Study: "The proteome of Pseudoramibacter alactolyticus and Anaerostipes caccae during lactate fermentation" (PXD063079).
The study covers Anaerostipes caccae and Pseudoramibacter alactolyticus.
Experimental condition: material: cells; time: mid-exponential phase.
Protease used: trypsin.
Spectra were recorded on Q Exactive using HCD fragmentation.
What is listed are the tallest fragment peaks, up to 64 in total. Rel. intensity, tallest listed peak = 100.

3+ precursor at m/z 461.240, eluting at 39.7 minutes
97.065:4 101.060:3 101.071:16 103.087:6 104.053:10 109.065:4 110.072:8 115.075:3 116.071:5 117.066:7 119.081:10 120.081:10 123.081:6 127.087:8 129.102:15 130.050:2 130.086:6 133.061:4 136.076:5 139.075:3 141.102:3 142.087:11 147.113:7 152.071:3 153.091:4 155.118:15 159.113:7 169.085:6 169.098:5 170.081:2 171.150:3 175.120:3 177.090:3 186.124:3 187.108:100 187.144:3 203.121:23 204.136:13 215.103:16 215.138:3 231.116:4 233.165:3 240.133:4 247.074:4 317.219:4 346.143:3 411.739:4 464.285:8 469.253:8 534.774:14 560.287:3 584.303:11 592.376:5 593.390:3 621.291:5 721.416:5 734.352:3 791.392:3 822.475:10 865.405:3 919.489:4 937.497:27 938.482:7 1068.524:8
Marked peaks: 104.05 immonium M | 120.08 immonium F | 129.10 y1-H2O | 130.09 y1-NH3 | 147.11 y1 | 159.11 y3^2 | 186.12 y2-H2O | 187.11 a2 | 203.12 int. VM-CO | 204.14 y2 | 215.10 b2 | 231.12 int. VM | 247.07 int. MD | 317.22 y3 | 346.14 int. VMD | 411.74 y7^2 | 464.29 y4 | 469.25 y8^2 | 534.77 y9^2 | 584.30 y10^2 | 592.38 y5 | 721.42 y6 | 822.48 y7 | 919.49 y8-H2O | 937.50 y8 | 1068.52 y9
Interpretation: DVVMDTEKFLGK
Est. probability: 0.99
Formula: C61H100N14O20S
Theoretical neutral mass: 1380.6959 Da
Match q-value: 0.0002
Source protein: Glycolate oxidase, subunit GlcD (ANACAC_01345, B0MCQ3)
Residues: 262-273
Observed mass: 1380.698 Da